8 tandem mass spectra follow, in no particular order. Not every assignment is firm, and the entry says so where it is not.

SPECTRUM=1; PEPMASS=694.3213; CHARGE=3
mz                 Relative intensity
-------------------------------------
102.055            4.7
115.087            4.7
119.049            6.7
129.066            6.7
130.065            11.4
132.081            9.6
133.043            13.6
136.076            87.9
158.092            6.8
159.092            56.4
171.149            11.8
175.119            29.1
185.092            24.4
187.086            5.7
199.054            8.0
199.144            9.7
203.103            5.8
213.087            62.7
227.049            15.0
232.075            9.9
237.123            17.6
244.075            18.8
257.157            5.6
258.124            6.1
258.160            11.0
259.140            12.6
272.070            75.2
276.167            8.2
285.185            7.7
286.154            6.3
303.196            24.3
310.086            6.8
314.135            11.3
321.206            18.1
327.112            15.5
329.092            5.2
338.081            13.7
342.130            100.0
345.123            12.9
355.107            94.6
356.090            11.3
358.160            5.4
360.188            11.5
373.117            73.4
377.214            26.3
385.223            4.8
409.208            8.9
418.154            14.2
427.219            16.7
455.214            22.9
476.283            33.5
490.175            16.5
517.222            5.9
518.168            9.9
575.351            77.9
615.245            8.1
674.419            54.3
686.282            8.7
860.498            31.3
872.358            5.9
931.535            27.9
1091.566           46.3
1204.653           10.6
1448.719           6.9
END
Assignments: E immonium 102.06 | a1 133.04 | Y immonium 136.08 | y1-NH3 158.09 | W immonium 159.09 | int(VV-CO) 171.15 | y1 175.12 | int(Q(-17.03)T-CO) 185.09 | int(VV) 199.14 | int(TT) 203.10 | int(Q(-17.03)T) 213.09 | int(C(+57.02)A) 232.08 | a2 244.08 | int(AW) 258.12 | int(WV-CO) 258.16 | y2-NH3 259.14 | b2 272.07 | y2 276.17 | int(WV) 286.15 | int(PDE) 342.13 | a3 345.12 | b3-H2O 355.11 | b3-NH3 356.09 | int(DEI) 358.16 | y3-NH3 360.19 | b3 373.12 | y3 377.21 | int(WVV) 385.22 | int(C(+57.02)AW) 418.15 | int(PDEI) 455.21 | y4 476.28 | int(C(+57.02)AWV) 517.22 | b4-H2O 518.17 | y5 575.35 | int(PDEIC(+57.02)) 615.25 | y6 674.42 | int(PDEIC(+57.02)A) 686.28 | y7 860.50 | y8 931.54 | y9 1091.57 | y10 1204.65 | y12 1448.72
Best candidate: C(+57.02)Q(-17.03)TYPDEIC(+57.02)AWVVVTTR, probability 0.75

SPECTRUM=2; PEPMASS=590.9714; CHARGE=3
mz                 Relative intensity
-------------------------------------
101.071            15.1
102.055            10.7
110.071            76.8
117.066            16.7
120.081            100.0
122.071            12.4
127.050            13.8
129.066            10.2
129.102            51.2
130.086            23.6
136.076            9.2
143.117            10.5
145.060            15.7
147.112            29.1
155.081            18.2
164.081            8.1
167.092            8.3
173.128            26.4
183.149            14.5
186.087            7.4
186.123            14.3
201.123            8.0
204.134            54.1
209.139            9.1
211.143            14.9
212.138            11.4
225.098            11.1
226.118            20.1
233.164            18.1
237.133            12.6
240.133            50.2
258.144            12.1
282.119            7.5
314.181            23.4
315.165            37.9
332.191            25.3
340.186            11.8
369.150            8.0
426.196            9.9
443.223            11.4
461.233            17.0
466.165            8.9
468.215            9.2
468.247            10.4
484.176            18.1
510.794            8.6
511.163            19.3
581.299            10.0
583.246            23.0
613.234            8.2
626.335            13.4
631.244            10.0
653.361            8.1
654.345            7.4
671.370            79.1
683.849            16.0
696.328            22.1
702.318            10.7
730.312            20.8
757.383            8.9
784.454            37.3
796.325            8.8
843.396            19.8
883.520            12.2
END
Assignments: Q immonium 101.07 | E immonium 102.06 | H immonium 110.07 | a2 117.07 | F immonium 120.08 | b2-H2O 127.05 | y1-H2O 129.10 | y1-NH3 130.09 | b2 145.06 | y1 147.11 | int(SI-CO) 173.13 | int(LP-CO) 183.15 | int(QG) 186.09 | y2-H2O 186.12 | int(SI) 201.12 | y2 204.13 | int(HV-CO) 209.14 | int(LP) 211.14 | int(SH) 225.10 | int(HV) 237.13 | b3-H2O 240.13 | b3 258.14 | int(GSH) 282.12 | y3-H2O 314.18 | y3-NH3 315.17 | y3 332.19 | int(PLE) 340.19 | int(SGSH) 369.15 | y4-H2O 443.22 | y4 461.23 | int(PLEQ) 468.25 | y9²⁺ 510.79 | y12²⁺ 626.34 | y6-H2O 653.36 | y6-NH3 654.35 | y6 671.37 | y13²⁺ 683.85 | y14²⁺ 757.38 | y7 784.45 | y8 883.52
Best candidate: GSIFN(+0.98)SGSHVLPLEQGK, probability 0.99

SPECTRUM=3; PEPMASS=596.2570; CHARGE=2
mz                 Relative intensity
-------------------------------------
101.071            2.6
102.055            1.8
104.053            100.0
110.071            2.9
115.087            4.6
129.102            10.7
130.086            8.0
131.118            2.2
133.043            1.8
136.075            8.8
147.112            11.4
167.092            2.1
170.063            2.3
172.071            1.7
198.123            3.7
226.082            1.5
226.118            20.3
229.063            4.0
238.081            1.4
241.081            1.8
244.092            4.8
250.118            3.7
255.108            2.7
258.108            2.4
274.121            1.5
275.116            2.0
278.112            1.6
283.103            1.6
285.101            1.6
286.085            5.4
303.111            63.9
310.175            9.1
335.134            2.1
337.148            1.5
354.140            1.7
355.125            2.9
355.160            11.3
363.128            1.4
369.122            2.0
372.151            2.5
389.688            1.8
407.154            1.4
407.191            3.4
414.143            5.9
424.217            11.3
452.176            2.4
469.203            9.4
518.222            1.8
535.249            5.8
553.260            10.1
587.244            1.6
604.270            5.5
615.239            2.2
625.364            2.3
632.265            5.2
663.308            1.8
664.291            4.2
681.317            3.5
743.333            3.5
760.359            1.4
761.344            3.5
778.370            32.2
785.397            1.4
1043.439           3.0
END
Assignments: Q immonium 101.07 | E immonium 102.06 | M immonium 104.05 | y1-H2O 129.10 | y1-NH3 130.09 | Y immonium 136.08 | y1 147.11 | int(QP-CO) 198.12 | int(EN-H2O) 226.08 | int(QP) 226.12 | b2 229.06 | int(EN) 244.09 | int(NY-CO) 250.12 | int(QE) 258.11 | int(NY) 278.11 | int(N(-17.03)GQ) 283.10 | b3 286.09 | y2 310.18 | int(PQE-H2O) 337.15 | int(QEN-H2O) 354.14 | int(PQE) 355.16 | int(QEN) 372.15 | y6²⁺ 389.69 | int(ENY) 407.15 | y3-NH3 407.19 | b4 414.14 | y3 424.22 | int(PQEN) 469.20 | y4-H2O 535.25 | y4 553.26 | int(PQENY) 632.27 | y5-H2O 663.31 | y5-NH3 664.29 | y5 681.32 | y6-H2O 760.36 | y6-NH3 761.34 | y6 778.37 | y9-NH3 1043.44
Best candidate: MN(-17.03)GQPQENYK, probability 0.40; alternatively MNGQ(-17.03)PQENYK, probability 0.35

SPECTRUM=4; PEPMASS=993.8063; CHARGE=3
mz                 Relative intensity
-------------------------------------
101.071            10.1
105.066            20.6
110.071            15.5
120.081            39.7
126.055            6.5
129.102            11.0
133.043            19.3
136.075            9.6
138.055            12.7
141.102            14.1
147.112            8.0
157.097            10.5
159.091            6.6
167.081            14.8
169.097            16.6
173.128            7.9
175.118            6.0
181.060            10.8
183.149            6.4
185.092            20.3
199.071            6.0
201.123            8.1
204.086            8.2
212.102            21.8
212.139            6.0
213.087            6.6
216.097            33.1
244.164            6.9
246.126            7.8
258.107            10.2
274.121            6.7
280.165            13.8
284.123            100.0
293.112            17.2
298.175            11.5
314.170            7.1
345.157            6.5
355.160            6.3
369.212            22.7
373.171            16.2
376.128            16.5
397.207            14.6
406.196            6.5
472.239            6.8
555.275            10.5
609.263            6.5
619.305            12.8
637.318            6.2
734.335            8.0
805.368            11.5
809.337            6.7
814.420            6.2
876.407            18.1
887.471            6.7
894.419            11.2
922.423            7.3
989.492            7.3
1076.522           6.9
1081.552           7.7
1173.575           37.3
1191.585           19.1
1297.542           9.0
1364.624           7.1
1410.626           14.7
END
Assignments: none
Best candidate: unknown

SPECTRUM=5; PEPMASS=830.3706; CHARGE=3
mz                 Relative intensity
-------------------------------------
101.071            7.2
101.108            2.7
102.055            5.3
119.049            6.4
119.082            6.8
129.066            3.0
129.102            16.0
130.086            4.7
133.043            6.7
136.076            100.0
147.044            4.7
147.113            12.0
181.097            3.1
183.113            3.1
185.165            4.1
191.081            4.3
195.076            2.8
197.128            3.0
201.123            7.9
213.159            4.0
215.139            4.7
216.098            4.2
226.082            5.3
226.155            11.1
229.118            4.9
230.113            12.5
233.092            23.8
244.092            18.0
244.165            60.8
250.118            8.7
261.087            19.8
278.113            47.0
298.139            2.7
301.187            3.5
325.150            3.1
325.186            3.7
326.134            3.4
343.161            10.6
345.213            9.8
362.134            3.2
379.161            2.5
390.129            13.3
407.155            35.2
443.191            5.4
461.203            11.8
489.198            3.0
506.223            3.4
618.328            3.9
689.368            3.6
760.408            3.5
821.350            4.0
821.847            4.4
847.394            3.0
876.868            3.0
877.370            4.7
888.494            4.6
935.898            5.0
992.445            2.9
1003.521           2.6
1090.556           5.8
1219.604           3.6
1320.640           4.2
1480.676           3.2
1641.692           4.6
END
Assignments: K immonium 101.11 | E immonium 102.06 | y1-H2O 129.10 | y1-NH3 130.09 | C(cam) immonium 133.04 | Y immonium 136.08 | y1 147.11 | int(VL-CO) 185.17 | int(LT-H2O) 197.13 | int(EV-CO) 201.12 | int(VL) 213.16 | int(LT) 215.14 | int(NE-CO) 216.10 | int(NE-H2O) 226.08 | y2-H2O 226.16 | int(EV) 229.12 | int(NE) 244.09 | y2 244.17 | a2 250.12 | b2-NH3 261.09 | b2 278.11 | int(NEV-H2O) 325.15 | int(NEV) 343.16 | y3 345.21 | a3 379.16 | b3-NH3 390.13 | b3 407.16 | b4-NH3 489.20 | b4 506.22 | y5 618.33 | y6 689.37 | y7 760.41 | y15-NH3²⁺ 876.87 | y15-NH3²⁺+i 877.37 | y8 888.49 | y16²⁺ 935.90 | y17²⁺ 992.45 | y9 1003.52 | y10 1090.56 | y11 1219.60 | y12 1320.64 | y13 1480.68
Best candidate: YNEVLTQ(+0.98)C(+57.02)C(+57.02)TESDKAAC(+57.02)LTPK, probability 0.95
From protein: Albumin (Alb, P02770)
Protein positions: 185-205

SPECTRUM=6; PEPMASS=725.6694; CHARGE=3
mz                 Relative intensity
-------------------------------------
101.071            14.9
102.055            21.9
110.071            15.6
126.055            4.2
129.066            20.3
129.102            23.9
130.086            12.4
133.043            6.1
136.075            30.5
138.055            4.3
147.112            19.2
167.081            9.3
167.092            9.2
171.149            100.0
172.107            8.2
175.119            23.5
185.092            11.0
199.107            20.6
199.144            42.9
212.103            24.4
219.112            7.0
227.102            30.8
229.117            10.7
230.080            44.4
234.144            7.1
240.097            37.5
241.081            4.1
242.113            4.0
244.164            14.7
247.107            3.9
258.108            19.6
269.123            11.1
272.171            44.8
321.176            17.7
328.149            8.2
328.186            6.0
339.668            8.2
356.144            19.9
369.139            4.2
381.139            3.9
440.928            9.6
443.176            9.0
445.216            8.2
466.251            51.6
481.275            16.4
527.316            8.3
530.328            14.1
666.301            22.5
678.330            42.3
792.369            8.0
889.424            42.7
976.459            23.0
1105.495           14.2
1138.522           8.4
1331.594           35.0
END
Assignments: Q immonium 101.07 | E immonium 102.06 | H immonium 110.07 | int(SP-H2O) 167.08 | a2 171.15 | y1 175.12 | int(SP) 185.09 | int(TP) 199.11 | b2 199.14 | int(PN) 212.10 | int(PE) 227.10 | int(VE) 229.12 | int(EQ-H2O) 240.10 | int(EQ) 258.11 | y2 272.17 | int(TPE) 328.15 | b3 328.19 | y5²⁺ 339.67 | int(PEE) 356.14 | int(PEES) 443.18 | y7²⁺ 445.22 | y3 466.25 | y11²⁺ 666.30 | y5 678.33 | y6 792.37 | y7 889.42 | y8 976.46 | y9 1105.50 | y11 1331.59
Best candidate: VVEQEGTTPEESPNPDH(+57.02)PR, probability 0.90
From protein: Inter alpha-trypsin inhibitor, heavy chain 4 (Itih4, F7EYF5)
Protein positions: 722-740

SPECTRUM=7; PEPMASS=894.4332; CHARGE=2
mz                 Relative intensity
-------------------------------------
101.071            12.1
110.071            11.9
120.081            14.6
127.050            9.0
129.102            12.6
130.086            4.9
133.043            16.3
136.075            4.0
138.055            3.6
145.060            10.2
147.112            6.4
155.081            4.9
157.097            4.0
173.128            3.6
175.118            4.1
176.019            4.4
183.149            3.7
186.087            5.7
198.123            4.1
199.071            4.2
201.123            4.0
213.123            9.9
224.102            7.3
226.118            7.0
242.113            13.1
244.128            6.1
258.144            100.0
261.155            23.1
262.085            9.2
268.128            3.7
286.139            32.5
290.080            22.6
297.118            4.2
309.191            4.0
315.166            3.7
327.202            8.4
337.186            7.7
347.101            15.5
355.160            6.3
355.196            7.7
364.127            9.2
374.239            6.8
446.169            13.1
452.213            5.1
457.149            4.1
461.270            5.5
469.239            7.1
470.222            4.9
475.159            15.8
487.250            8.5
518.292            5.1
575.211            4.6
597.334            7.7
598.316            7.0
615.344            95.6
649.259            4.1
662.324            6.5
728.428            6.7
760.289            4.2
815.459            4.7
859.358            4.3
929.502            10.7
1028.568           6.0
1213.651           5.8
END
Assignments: Q immonium 101.07 | y1-H2O 129.10 | y1-NH3 130.09 | C(cam) immonium 133.04 | a1 145.06 | y1 147.11 | int(PG) 155.08 | int(SL-CO) 173.13 | int(GQ) 186.09 | int(SL) 201.12 | int(PGS-H2O) 224.10 | int(PGS) 242.11 | y2-NH3 244.13 | a2 258.14 | y2 261.16 | int(C(+57.02)E-CO) 262.09 | b2-H2O 268.13 | b2 286.14 | int(C(+57.02)E) 290.08 | int(NSL) 315.17 | int(C(+57.02)EG) 347.10 | int(SLPG) 355.20 | y3 374.24 | b3 446.17 | y4 461.27 | int(PGSIN) 469.24 | int(C(+57.02)EGQ) 475.16 | y5 518.29 | b4 575.21 | y6-H2O 597.33 | y6-NH3 598.32 | y6 615.34 | y7 728.43 | b6 760.29 | y8 815.46 | b7 859.36 | y9 929.50 | y10 1028.57 | y12 1213.65
Best candidate: (+57.02)-DIC(+57.02)EGQVNSLPGSINK, probability 0.70; alternatively D(+57.02)IC(+57.02)EGQVNSLPGSINK, probability 0.05

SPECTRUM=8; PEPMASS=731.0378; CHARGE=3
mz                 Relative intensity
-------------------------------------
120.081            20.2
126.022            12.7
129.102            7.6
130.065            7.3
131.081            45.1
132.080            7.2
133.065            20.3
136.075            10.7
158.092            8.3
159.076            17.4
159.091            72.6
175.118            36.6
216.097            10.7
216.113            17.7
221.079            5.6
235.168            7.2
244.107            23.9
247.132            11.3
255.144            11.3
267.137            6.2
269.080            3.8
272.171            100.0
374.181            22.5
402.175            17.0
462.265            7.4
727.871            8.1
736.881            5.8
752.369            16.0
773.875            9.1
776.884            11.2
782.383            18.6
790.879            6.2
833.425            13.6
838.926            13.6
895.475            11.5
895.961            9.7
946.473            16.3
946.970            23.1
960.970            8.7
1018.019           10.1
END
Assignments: F immonium 120.08 | a2 131.08 | y1-NH3 158.09 | b2 159.08 | W immonium 159.09 | y1 175.12 | b3 216.10 | int(GW-CO) 216.11 | int(GW) 244.11 | y2-NH3 255.14 | y2 272.17 | a4 374.18 | b4 402.18 | y13-NH3²⁺ 773.88 | y13²⁺ 782.38 | y14²⁺ 838.93 | y15²⁺ 895.48
Best candidate: SAGWIIPIGLLFC(+57.02)NLPEPR with a calcium ion in place of two protons (+37.947 Da); the site is not settled, probability 0.40

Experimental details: Species of origin: Rattus norvegicus. The proteins underwent trypsin digestion.